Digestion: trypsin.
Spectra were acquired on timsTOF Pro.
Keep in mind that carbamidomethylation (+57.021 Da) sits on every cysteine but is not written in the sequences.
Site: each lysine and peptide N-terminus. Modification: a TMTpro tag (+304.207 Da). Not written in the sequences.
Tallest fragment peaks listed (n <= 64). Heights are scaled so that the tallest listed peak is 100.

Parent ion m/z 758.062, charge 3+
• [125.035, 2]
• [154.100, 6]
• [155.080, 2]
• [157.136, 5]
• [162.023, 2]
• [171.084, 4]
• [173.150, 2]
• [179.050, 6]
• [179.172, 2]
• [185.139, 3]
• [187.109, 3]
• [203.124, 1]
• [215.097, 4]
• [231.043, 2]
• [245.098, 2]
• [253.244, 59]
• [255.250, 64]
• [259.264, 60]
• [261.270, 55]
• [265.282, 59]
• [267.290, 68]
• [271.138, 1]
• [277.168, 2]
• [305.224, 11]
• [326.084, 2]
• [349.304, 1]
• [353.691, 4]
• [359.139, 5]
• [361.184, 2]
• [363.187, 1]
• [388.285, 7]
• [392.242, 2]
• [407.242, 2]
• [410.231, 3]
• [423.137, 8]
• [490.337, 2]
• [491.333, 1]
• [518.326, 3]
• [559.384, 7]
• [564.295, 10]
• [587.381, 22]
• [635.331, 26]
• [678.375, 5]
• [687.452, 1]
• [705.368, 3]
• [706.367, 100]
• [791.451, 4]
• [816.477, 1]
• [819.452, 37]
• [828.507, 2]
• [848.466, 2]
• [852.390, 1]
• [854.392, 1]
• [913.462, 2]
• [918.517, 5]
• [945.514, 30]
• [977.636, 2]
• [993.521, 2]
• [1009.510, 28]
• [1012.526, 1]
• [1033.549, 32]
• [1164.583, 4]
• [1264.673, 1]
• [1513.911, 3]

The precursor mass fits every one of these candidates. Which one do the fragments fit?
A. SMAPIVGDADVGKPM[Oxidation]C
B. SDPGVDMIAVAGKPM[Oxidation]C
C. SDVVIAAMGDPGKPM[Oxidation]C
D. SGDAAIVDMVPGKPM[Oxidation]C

D; SGDAAIVDMVPGKPM[Oxidation]C.

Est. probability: 0.98
Annotated peaks: b5 = 706.367; b6 = 819.452; b8 = 1033.549; y6-CH4SO = 945.514; y6 = 1009.510; b4 = 635.331; PGK internal = 587.381; b3 = 564.295; y3 = 423.137; y1 = 179.050; y3-CH4SO = 359.139; a5 = 678.375; b7 = 918.517; b9 = 1164.583; b1 = 392.242; y5-CH4SO = 848.466; y2 = 326.084